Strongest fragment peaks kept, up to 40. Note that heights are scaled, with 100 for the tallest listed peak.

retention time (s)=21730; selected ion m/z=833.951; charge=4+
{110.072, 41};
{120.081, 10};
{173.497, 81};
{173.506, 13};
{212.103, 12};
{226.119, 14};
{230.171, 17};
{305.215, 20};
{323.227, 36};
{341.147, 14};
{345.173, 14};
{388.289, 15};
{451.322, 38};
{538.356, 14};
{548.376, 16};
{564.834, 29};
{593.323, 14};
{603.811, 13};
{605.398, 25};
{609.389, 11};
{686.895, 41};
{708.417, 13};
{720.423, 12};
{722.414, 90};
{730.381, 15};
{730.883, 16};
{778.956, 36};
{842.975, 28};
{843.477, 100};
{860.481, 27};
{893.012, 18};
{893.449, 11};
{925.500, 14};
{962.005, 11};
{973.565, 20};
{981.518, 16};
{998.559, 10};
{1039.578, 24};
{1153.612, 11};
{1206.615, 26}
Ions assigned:
- y1, 451.322
- y2, 548.376
- y3, 605.398
- y4, 720.423
- y8, 1206.615
- y8^2, 603.811
- b4^2, 564.834
- b6^2, 686.895
- b7^2, 722.414
- b8^2, 778.956
- b9^2, 843.477
- b10^2, 893.012
- b12-18^2, 998.559
- int PQ, 226.119
- imm(F), 120.081
- intact tag, 305.215
Possible peptides:
#1 (+304.21)-K(+304.21)DEFPFALEVQTLPQTC(+57.02)DGPK(+304.21)	probable, 90%
Modified residues: a TMTpro tag on the N-terminus, a TMTpro tag on K1, carbamidomethylation on C17 and a TMTpro tag on K21
Elemental formula: C132[13C]21H241N29[15N]6O44S
Monoisotopic mass: 3331.7944 Da
Protein's organism: Bos taurus
Precursor neutral mass: 3331.775 Da

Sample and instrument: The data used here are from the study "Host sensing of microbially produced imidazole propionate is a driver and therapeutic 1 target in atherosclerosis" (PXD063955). Species of origin: Mus musculus. Digestion enzyme: trypsin. MS/MS on Orbitrap Fusion, fragmentation by HCD.